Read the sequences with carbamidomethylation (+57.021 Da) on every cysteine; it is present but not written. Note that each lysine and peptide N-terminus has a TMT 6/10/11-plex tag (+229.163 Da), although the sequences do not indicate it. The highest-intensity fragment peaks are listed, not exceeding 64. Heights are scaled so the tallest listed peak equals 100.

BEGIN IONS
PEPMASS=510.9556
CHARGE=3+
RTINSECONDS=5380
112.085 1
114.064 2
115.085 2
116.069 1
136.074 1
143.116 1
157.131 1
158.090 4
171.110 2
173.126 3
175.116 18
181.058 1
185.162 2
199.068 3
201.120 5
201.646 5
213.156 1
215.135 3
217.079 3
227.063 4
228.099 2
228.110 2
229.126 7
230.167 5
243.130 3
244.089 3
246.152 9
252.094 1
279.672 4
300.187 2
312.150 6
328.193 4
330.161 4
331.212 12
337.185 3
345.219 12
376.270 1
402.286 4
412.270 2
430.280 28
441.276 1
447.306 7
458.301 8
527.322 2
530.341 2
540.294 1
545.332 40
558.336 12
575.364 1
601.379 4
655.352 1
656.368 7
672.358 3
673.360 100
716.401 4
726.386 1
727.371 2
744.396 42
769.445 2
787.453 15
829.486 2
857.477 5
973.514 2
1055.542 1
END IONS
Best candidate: TVQDALESLVAR
Chance of being right: 99%
Modified residues: only the fixed ones; Calculated monoisotopic mass: 1529.8616 Da; Error: -10.9 ppm; Bonds covered: 11 of 11; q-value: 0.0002; Taxon: Mus musculus; Neutral mass: 1529.845 Da; Order not fixed by the main ion series: none
Fragment ions:
mz,ion
673.360,b4
744.396,b5
545.332,y5
430.280,b2
175.116,y1
787.453,y7
345.219,y3
331.212,b1
558.336,b3
246.152,y2
458.301,y4
229.126,y2-NH3
656.368,y6-H2O
312.150,int. LES-H2O
201.120,int. SL
857.477,b6
230.167,cleaved tag
716.401,a5
330.161,int. LES
158.090,y1-NH3
328.193,y3-NH3
402.286,a2
244.089,int. QD
173.126,int. SL-CO
199.068,int. ES-H2O
243.130,int. LE
215.135,int. LE-CO
217.079,int. ES
530.341,a3
300.187,int. SLV
185.162,int. LV-CO
412.270,b2-H2O
973.514,y9
171.110,int. VA
769.445,y7-H2O
527.322,y5-H2O
829.486,a6
727.371,b5-NH3
1055.542,b8-H2O
112.085,immonium R-NH3
726.386,b5-H2O
655.352,b4-H2O
143.116,int. VA-CO
441.276,y4-NH3
213.156,int. LV

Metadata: In terms of species, the sample is from Mus musculus. Experimental condition: run type: fraction series; material: striatum; mixed conditions: vehicle + L-dopa and sitagliptin + L-dopa; fraction: fraction 09. The proteins underwent trypsin digestion. Spectra from Orbitrap Exploris 240, fragmentation method HCD.